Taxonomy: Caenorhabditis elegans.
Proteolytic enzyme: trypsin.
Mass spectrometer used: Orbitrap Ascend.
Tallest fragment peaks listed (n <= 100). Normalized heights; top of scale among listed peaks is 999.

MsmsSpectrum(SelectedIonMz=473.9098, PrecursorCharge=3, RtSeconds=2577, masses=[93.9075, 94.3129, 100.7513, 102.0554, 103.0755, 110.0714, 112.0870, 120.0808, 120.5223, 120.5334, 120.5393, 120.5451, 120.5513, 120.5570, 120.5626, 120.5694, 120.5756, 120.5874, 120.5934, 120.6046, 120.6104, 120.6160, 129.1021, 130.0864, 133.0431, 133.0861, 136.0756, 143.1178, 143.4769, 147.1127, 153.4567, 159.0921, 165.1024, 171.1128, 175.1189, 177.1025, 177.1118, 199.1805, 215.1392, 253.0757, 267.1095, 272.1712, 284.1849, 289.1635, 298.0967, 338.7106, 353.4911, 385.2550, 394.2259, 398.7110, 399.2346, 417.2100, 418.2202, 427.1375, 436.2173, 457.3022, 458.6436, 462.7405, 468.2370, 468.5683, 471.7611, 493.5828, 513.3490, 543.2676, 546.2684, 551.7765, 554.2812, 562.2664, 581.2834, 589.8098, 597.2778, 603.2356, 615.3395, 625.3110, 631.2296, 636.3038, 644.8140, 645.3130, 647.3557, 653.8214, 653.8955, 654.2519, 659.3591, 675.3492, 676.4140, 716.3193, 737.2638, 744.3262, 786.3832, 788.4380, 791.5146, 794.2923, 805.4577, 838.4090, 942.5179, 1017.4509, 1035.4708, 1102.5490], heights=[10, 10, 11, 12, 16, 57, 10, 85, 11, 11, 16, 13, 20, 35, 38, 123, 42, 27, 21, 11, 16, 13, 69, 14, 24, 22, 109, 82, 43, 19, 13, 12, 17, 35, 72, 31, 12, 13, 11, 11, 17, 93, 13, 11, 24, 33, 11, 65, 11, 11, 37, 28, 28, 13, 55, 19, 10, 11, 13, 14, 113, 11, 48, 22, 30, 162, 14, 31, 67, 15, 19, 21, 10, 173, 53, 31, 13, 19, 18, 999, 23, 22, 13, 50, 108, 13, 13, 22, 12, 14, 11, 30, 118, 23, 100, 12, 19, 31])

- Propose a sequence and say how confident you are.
  1. IGFC[+57.0215]HEYKLPR (99%)

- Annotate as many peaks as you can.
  [(102.0554, "immonium E"), (110.0714, "immonium H"), (112.0870, "immonium R-NH3"), (120.0808, "immonium F"), (133.0431, "immonium C(cam)"), (136.0756, "immonium Y"), (143.1178, "a2"), (171.1128, "b2"), (175.1189, "y1"), (267.1095, "int(HE)"), (272.1712, "y2"), (298.0967, "int(C[+57.0215]H)"), (338.7106, "y5++"), (385.2550, "y3"), (394.2259, "y6-H2O++"), (417.2100, "y9+++"), (427.1375, "int(C[+57.0215]HE)"), (436.2173, "y10+++"), (468.2370, "prec-NH3+++"), (468.5683, "prec-NH3+++ iso1"), (471.7611, "y7++"), (513.3490, "y4"), (543.2676, "y8-NH3++"), (551.7765, "y8++"), (625.3110, "y9++"), (644.8140, "y10-H2O++"), (645.3130, "y10-NH3++"), (653.8214, "y10++"), (676.4140, "y5"), (805.4577, "y6"), (942.5179, "y7"), (1035.4708, "b8"), (1102.5490, "y8")]